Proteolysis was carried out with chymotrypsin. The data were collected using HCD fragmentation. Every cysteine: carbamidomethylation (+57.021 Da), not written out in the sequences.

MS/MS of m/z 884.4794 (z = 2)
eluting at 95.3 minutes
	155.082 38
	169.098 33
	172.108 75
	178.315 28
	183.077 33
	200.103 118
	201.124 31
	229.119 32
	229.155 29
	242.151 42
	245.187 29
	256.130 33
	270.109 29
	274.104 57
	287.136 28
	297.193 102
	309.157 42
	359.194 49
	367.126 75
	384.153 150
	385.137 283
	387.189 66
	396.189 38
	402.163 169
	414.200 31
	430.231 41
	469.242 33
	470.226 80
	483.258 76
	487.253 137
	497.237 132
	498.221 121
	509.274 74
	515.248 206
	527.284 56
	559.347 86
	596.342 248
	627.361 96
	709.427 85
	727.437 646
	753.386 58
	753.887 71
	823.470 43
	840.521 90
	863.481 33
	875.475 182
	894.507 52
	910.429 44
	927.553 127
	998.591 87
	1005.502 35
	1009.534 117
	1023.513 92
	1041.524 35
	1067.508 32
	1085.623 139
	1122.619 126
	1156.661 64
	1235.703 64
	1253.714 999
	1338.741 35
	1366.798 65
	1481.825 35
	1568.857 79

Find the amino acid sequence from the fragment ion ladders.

Taking the precursor at m/z 884.4794 with its charge of 2+, we get a neutral mass of 1766.944 Da.

y-ion series, C-terminus onward, starting at 19.018 (water plus a proton):
y2 245.187: +226.169 = a gap consistent with L/I + L/I
y ion 559.347: +314.160 = possibly K + W
y ion 727.437: +168.090 = possibly A + P
y ion 840.521: +113.084 = L/I
y ion 927.553: +87.032 = S
y ion 998.591: +71.038 = A
y ion 1085.623: +87.032 = S
y ion 1156.661: +71.038 = A
y ion 1253.714: +97.053 = P
y ion 1366.798: +113.084 = L/I
y ion 1481.825: +115.027 = D
y ion 1568.857: +87.032 = S
The whole peptide (MH+) lies 199.09 above the last y ion, matching possibly A + Q

b fragments, read from the N-terminus, starting with one proton (1.007):
b2 200.103: +199.096 = possibly A + Q
b3 287.136: +87.033 = S
b4 402.163: +115.027 = D
b5 515.248: +113.085 = L/I
b ion 1041.524: +526.276 = a stretch of undetermined residues

These singly charged ions give only part of the sequence: [199.096 Da]SDLPASASL[168.090 Da][314.160 Da][226.169 Da]. Mass does not tell L from I, so L stands for either.

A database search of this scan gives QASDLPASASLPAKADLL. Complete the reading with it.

The gap of 199.096 is QA, calculated 199.096.
The gap of 168.090 is PA, calculated 168.090.
The gap of 314.160 is KAD, calculated 314.159.
The gap of 226.169 is LL, calculated 226.168.
Its calculated mass is 1766.941 Da, and the precursor gives 1766.944.

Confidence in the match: 99%
Fragment matches: 169.098 (internal-PA) | 172.108 (a2) | 183.077 (b2-NH3) | 200.103 (b2) | 201.124 (internal-SL) | 229.119 (internal-DL) | 245.187 (y2) | 256.130 (internal-PAS) | 270.109 (b3-NH3) | 274.104 (internal-ASD) | 287.136 (b3) | 297.193 (internal-PAK) | 359.194 (internal-SASL) | 384.153 (b4-H2O) | 385.137 (b4-NH3) | 387.189 (internal-ASDL) | 402.163 (b4) | 414.200 (internal-PASAS) | 483.258 (internal-PAKAD) | 487.253 (a5) | 497.237 (b5-H2O) | 498.221 (b5-NH3) | 515.248 (b5) | 527.284 (internal-PASASL) | 559.347 (y5) | 596.342 (internal-PAKADL) | 627.361 (y13 2+) | 709.427 (y7-H2O) | 727.437 (y7) | 753.386 (b16-H2O 2+) | 753.887 (b16-H2O 2+ M+1) | 840.521 (y8) | 875.475 (precursor-H2O 2+) | 910.429 (b10-H2O) | 927.553 (y9) | 998.591 (y10) | 1023.513 (b11-H2O) | 1041.524 (b11) | 1085.623 (y11) | 1156.661 (y12) | 1235.703 (y13-H2O) | 1253.714 (y13) | 1366.798 (y14) | 1481.825 (y15) | 1568.857 (y16)